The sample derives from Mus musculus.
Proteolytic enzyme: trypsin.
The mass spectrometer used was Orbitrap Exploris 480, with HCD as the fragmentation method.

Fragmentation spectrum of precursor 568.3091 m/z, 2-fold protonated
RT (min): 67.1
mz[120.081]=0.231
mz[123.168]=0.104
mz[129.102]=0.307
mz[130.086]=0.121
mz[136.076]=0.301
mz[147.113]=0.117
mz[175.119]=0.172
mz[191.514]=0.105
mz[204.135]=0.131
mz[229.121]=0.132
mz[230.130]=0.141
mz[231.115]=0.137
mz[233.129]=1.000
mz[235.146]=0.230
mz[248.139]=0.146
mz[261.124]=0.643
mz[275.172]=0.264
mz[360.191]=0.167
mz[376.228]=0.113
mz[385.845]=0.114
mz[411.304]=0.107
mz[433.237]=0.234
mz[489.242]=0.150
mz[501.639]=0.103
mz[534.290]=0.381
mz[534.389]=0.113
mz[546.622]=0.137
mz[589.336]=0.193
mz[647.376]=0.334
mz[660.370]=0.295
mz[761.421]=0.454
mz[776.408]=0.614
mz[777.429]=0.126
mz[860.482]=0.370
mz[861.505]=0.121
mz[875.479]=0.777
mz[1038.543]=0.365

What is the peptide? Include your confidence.
PYVEITGTAGK
ID confidence: fairly high, 90%
Competing matches: none close

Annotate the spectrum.
129.102: y1-H2O | 130.086: y1-NH3 | 136.076: imm(Y) | 147.113: y1 | 204.135: y2 | 229.121: int(VE) | 233.129: a2 | 261.124: b2 | 275.172: y3 | 360.191: b3 | 433.237: y5 | 489.242: b4 | 534.290: y6 | 647.376: y7 | 776.408: y8 | 875.479: y9 | 1038.543: y10